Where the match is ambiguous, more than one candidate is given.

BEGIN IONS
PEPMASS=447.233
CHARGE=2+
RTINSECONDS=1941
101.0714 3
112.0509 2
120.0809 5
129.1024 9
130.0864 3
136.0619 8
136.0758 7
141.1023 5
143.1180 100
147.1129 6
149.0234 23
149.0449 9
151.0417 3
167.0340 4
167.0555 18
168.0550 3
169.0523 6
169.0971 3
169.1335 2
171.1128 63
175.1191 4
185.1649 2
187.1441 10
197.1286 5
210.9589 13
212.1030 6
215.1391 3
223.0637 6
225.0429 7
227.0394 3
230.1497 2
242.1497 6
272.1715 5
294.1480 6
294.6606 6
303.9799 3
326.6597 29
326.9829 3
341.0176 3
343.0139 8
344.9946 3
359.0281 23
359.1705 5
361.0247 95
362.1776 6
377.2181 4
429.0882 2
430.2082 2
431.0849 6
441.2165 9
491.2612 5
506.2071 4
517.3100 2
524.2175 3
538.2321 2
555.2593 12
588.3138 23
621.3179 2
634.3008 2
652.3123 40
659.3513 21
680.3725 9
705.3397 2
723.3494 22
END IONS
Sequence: GLAPNFM(ox)K 50% / GIAPNFM(ox)K 50%
Identified fragments (first sequence): 147.1129 (y1) | 294.1480 (y2) | 441.2165 (y3) | 555.2593 (y4) | 652.3123 (y5) | 326.6597 (y5++) | 723.3494 (y6) | 362.1776 (y6++) | 171.1128 (b2) | 242.1497 (b3) | 129.1024 (y1-H2O) | 130.0864 (y1-NH3) | 230.1497 (y2-CH4SO) | 377.2181 (y3-CH4SO) | 491.2612 (y4-CH4SO) | 538.2321 (y4-NH3) | 588.3138 (y5-CH4SO) | 294.6606 (y5-CH4SO++) | 659.3513 (y6-CH4SO) | 143.1180 (a2) | 141.1023 (internal AP-CO) | 169.0971 (internal AP) | 212.1030 (internal PN) | 359.1705 (internal PNF) | 430.2082 (internal APNF) | 506.2071 (internal PNFM(ox)) | 120.0809 (immonium F)

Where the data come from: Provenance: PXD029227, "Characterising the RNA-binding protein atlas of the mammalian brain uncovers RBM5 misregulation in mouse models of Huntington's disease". Species of origin: Mus musculus. Sample details: material: brain hemisphere dissociated cells; genotype: wild type (R6/2 littermate); treatment: not cross-linked; extract: oligo(dT) pull-down of RNA-bound peptides; method: Q Exactive HF, C18 nanoLC, DDA. Enzyme used for proteolysis: trypsin. Fragmentation used: HCD.